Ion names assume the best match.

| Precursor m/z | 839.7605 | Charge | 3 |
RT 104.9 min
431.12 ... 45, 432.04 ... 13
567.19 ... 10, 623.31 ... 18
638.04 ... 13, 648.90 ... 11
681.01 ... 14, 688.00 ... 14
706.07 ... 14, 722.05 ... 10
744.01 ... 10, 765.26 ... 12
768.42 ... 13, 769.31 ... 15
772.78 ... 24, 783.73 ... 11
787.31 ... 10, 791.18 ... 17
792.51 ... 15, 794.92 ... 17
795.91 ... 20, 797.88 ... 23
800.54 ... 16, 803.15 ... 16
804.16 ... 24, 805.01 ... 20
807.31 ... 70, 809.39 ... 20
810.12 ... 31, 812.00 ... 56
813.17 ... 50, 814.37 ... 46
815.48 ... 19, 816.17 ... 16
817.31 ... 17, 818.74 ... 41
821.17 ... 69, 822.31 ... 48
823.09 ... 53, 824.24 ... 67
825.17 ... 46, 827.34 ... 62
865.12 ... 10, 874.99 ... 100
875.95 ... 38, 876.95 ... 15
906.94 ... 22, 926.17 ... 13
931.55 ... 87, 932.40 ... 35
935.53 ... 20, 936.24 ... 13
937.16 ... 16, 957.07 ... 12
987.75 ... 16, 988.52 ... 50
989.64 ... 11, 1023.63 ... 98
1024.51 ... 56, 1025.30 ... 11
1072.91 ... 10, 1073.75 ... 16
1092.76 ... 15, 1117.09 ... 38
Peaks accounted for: 623.31 y11++ | 688.00 y12++ +E | 957.07 y18++ | 931.55 b9 | 932.40 b9 M+1
Best candidate: [Carbamidomethyl]-GDDFLTPAGLVEPLVVDFGNAWK
Certainty: possible
Observed mass: 2516.260 Da

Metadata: The proteins had been digested by trypsin. Precursors were fragmented using CID. Low-resolution MS/MS; allow 0.5 m/z on fragment masses.